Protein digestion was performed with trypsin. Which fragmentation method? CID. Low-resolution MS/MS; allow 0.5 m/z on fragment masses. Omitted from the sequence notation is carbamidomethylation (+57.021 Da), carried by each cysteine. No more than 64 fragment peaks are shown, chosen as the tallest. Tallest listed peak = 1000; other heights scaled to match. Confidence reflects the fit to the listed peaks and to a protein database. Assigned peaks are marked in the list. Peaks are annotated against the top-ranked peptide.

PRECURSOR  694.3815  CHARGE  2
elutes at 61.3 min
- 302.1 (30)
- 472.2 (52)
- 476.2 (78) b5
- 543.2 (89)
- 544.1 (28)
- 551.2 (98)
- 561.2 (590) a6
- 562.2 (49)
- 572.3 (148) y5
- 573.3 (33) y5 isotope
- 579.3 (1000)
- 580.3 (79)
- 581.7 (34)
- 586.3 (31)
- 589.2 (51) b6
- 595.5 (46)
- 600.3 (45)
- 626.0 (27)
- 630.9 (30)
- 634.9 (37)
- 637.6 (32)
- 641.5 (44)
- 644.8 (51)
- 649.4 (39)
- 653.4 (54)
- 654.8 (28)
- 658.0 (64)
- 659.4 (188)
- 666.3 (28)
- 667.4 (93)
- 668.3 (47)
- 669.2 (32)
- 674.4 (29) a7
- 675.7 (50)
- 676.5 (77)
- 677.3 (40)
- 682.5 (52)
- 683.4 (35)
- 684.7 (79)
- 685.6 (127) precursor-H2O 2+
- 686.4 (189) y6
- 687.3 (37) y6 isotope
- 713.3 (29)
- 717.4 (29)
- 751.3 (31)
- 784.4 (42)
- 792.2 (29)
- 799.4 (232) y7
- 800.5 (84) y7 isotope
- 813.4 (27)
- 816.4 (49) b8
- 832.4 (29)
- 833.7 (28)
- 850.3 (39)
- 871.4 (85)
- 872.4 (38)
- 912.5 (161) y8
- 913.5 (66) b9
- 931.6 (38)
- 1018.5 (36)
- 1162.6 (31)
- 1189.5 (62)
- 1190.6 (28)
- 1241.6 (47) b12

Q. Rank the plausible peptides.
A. GFGDVILNPSLQK
Estimated confidence: 99%